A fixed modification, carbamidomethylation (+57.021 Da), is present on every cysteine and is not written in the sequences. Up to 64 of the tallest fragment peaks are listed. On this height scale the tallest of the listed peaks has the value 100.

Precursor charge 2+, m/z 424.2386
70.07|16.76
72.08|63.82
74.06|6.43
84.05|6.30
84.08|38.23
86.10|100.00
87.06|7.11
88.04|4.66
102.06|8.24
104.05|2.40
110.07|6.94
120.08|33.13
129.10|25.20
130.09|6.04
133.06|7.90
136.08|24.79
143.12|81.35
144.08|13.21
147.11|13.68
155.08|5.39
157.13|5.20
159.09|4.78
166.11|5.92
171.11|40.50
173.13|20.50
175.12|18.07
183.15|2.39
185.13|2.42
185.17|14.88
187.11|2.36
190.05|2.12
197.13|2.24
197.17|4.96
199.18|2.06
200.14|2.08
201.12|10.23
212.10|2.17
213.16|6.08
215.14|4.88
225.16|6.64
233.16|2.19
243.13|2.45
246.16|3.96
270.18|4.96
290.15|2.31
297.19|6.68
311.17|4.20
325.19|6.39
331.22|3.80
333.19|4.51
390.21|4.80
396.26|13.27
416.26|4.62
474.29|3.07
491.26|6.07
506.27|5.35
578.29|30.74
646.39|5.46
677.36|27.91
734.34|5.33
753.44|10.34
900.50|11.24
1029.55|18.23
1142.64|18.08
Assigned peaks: {"72.08": "imm V", "74.06": "imm T", "84.08": "imm K-17", "86.10": "imm L/I", "129.10": "y1-18", "130.09": "y1-17", "143.12": "a2", "147.11": "y1", "159.09": "imm W", "171.11": "b2", "185.17": "int LV-28", "187.11": "int VS", "213.16": "int LV", "270.18": "b3", "333.19": "y2", "390.21": "y3", "491.26": "y4", "578.29": "y5", "677.36": "y6"}
Candidates, best first:
1) GLVSTGWK 99%
Chemical formula: C39H62N10O11; Calculated monoisotopic mass: 846.4600 Da; Share of listed intensity explained: 58%; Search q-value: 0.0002; Order taken from the database: G1-L2

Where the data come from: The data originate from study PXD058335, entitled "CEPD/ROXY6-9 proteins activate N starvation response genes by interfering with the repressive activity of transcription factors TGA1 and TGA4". The sample originates from Arabidopsis thaliana. Experimental condition: strain: Col-0; material: root; treatment: biotin 150 µM, 1 h; extract: streptavidin pull-down of biotinylated proteins. The peptides result from digestion with trypsin. The measurements were made on Q Exactive HF. Multiply charged fragments may be listed at their singly charged m/z, since the data were charge-deconvoluted.